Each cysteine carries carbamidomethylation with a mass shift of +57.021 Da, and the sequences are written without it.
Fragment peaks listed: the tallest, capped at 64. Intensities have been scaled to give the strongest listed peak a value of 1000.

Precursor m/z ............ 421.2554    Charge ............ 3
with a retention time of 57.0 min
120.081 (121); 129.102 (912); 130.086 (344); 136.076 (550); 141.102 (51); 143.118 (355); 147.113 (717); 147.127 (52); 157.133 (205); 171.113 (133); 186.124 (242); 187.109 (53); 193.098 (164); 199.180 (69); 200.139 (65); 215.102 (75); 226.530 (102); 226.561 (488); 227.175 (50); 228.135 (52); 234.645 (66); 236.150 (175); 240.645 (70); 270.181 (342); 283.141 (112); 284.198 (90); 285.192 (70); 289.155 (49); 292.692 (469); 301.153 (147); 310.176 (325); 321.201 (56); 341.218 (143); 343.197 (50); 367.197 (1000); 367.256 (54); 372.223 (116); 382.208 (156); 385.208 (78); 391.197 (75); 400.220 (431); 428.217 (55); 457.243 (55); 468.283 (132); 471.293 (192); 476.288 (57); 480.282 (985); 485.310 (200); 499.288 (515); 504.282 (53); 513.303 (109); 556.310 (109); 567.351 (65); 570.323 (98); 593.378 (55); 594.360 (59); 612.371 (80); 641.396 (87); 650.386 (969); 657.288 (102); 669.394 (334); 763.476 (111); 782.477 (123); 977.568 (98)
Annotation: 147.113 = y1 | 310.176 = y2 | 367.197 = y3 | 480.282 = y4 | 240.645 = y4++ | 650.386 = y6 | 763.476 = y7 | 977.568 = y9 | 285.192 = b3 | 400.220 = b4 | 499.288 = b5 | 612.371 = b6 | 669.394 = b7 | 782.477 = b8 | 130.086 = y1-NH3 | 382.208 = b4-H2O | 594.360 = b6-H2O | 468.283 = b10-NH3++ | 129.102 = a2 | 372.223 = a4 | 471.293 = a5 | 641.396 = a7 | 143.118 = IG-CO internal | 171.113 = IG internal | 186.124 = GK internal | 187.109 = DV-CO internal | 199.180 = II-CO internal | 215.102 = DV internal | 227.175 = II internal | 270.181 = VIG internal | 284.198 = IGI internal | 301.153 = GKD internal | 341.218 = GIIG internal | 343.197 = KDV internal | 385.208 = DVIG internal | 136.076 = immonium Y
Suggested sequence: VGKDVIGIIGYK - near certain, 99%
Monoisotopic mass: 1260.7442 Da; Precursor mass error: +0.2 ppm; Share of listed intensity explained: 75%; Bond coverage: 9 of 11; Organism: Fervidobacterium changbaicum; Neutral mass: 1260.744 Da; Stretches of unproven order: V1-K3

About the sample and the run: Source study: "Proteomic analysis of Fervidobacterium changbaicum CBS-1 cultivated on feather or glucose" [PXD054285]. The sample was prepared from Fervidobacterium changbaicum. Digested with trypsin. Run on Orbitrap Exploris 480.